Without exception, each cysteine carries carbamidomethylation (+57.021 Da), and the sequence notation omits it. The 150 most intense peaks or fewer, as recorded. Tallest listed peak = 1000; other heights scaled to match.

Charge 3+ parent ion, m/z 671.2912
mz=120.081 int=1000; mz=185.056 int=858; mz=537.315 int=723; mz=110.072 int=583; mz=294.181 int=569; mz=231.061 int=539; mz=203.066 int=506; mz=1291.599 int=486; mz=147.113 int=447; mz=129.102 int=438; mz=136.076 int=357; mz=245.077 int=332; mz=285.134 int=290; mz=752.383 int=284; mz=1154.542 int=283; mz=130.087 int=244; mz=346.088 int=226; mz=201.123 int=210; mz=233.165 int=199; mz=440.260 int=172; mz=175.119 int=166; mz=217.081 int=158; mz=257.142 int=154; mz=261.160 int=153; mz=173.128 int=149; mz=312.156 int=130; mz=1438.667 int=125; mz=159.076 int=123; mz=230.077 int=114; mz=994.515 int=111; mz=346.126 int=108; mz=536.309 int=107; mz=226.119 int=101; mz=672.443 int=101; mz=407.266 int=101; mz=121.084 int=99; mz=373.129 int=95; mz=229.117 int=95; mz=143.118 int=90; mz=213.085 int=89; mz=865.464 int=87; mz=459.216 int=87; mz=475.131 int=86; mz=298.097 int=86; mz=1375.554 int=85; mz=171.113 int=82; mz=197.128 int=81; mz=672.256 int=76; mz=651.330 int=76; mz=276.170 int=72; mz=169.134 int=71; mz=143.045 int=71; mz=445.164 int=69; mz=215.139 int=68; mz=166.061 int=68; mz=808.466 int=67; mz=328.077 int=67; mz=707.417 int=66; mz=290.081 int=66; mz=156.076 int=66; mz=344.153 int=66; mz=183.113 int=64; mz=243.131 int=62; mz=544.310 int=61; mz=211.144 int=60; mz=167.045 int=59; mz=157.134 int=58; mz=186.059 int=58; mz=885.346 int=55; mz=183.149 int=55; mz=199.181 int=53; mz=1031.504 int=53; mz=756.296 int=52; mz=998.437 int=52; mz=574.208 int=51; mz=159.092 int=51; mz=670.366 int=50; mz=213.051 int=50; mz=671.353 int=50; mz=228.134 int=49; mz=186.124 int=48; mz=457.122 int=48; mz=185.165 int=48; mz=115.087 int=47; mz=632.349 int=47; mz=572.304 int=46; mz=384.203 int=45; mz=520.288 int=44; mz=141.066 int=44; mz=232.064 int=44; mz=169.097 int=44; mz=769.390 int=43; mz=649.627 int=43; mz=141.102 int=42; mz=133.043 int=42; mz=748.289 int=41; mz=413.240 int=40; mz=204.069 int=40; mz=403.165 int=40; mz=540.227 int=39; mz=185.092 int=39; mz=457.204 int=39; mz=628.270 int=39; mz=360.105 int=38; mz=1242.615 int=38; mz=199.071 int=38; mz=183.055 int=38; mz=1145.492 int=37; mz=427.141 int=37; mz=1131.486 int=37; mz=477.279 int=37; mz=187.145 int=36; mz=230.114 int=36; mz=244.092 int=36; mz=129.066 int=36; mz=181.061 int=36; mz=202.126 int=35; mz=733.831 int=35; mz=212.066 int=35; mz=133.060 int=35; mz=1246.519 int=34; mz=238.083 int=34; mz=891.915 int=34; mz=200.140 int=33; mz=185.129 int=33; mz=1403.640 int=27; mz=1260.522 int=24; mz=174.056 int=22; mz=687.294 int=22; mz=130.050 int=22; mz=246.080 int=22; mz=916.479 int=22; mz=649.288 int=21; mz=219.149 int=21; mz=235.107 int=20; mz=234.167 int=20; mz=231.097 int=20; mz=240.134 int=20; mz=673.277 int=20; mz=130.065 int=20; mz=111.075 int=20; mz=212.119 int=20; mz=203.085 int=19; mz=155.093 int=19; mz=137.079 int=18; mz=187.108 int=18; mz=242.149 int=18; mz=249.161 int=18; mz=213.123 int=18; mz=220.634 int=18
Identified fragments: 147.113: y1+ | 294.181: y2+ | 407.266: y3+ | 536.309: y4+ | 651.330: y5+ | 752.383: y6+ | 865.464: y7+ | 994.515: y8+ | 1154.542: y9+ | 1291.599: y10+ | 1438.667: y11+ | 231.061: b2+ | 346.088: b3+ | 475.131: b4+ | 129.102: y1-H2O+ | 130.087: y1-NH3+ | 276.170: y2-H2O+ | 213.051: b2-H2O+ | 328.077: b3-H2O+ | 457.122: b4-H2O+ | 203.066: a2+ | 187.145: internal IT-CO | 197.128: internal IT-H2O | 199.071: internal TD-H2O | 201.123: internal EV-CO | 215.139: internal IT | 217.081: internal TD | 229.117: internal EV | 233.165: internal IF-CO | 245.077: internal DE | 257.142: internal FH-CO | 261.160: internal IF | 285.134: internal FH | 290.081: internal CE | 298.097: internal HC | 346.126: internal TDE | 360.105: internal DDE | 384.203: internal VFH | 403.165: internal CEI | 427.141: internal HCE | 445.164: internal FHC | 540.227: internal HCEI | 574.208: internal FHCE | 110.072: imm H | 120.081: imm F | 133.043: imm C(cam) | 111.075: imm H M+1 | 121.084: imm F M+1 | 202.126: internal EV-CO M+1 | 204.069: a2+ M+1 | 232.064: b2+ M+1 | 234.167: internal IF-CO M+1 | 246.080: internal DE M+1
Ranking:
#1 DDDEVFHCEITDEIFK - 99%
Elemental formula: C87H126N20O33S; Precursor error: +0.0 ppm; Matched intensity: 58%; Backbone bonds with an ion: 14 of 15; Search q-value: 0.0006; Order taken from the database: none

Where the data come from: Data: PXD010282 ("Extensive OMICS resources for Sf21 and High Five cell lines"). Organisms in this study: Spodoptera frugiperda and Trichoplusia ni. Sample conditions: strain: Sf21; material: cells; extract: tryptic peptides, high pH reversed-phase prefractionated; method: MaxQuant Andromeda peak list, HCD FTMS. The proteins had been digested by trypsin. Charge deconvolution was applied to those fragments whose charge was readable.